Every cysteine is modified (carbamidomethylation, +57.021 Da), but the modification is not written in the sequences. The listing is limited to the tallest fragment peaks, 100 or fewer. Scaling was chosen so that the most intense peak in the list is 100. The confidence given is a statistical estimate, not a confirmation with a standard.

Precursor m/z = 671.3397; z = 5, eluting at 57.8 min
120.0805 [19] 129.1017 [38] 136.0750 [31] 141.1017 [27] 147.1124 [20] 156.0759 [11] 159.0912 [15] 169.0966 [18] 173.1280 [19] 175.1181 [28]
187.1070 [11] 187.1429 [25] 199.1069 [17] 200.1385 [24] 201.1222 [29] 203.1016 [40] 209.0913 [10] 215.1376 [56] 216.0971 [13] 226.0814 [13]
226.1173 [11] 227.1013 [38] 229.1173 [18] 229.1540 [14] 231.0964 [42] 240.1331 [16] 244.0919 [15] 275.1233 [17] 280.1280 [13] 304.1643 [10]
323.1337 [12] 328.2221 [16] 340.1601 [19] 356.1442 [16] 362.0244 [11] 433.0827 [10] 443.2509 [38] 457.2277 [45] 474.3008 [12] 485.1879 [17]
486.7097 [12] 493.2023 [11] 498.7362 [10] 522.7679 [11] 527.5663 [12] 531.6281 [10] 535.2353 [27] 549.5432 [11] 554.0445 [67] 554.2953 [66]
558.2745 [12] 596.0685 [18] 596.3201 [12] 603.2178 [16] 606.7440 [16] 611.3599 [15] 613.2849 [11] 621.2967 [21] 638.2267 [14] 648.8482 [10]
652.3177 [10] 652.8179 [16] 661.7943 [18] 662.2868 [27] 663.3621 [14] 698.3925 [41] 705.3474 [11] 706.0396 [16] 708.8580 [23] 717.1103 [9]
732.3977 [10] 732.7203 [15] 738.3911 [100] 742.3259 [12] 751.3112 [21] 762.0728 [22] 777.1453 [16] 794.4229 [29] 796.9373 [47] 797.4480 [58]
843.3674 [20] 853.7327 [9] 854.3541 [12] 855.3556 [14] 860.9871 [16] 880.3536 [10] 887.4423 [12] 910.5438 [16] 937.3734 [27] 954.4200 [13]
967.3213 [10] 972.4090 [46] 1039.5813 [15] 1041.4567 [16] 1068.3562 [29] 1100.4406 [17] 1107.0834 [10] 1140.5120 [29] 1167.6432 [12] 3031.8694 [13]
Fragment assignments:
| m/z | ion |
|---|---|
| 175.12 | y1 +R |
| 474.30 | y4 +TVV |
| 611.36 | y5 +H |
| 698.39 | y6 +S |
| 910.54 | y8 +LV |
| 1039.58 | y9 +E |
| 1167.64 | y10 +Q |
| 796.94 | y14++ |
| 531.63 | y14+++ |
| 860.99 | y15++ +K |
| 706.04 | y18+++ +EEH |
| 1107.08 | y19++ +P |
| 738.39 | y19+++ |
| 762.07 | y20+++ +A |
| 794.42 | y21+++ +P |
| 231.10 | b2 +TE |
| 843.37 | b7 |
| 972.41 | b8 +E |
| 486.71 | b8++ |
| 535.24 | b9++ +P |
| 203.10 | a2 |
| 356.14 | internal PEE |
| 485.19 | internal PEEE |
| 493.20 | internal PEEH |
| 554.30 | internal PQSLQ |
| 621.30 | internal PEEHK |
Assignment: TEEKPEEEPAPEEHKPQSLQELVSHTVVR, 99%
Chemical formula: C144H230N40O52
Monoisotopic mass: 3351.6583 Da
Error: +1.1 ppm
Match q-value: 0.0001
Source protein: Ryanodine receptor 1 (Ryr1, E9PZQ0)
Protein positions: 2077-2105
Species: Mus musculus
Precursor neutral mass: 3351.662 Da

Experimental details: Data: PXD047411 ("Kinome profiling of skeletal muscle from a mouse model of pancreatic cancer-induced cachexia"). Organism of origin: Mus musculus. Conditions of this sample: strain: C57BL/6J; material: quadriceps muscle; extract: multiplexed kinase inhibitor bead enrichment. The digestion used trypsin. For these measurements the instrument was Q Exactive HF and fragmentation was done by HCD.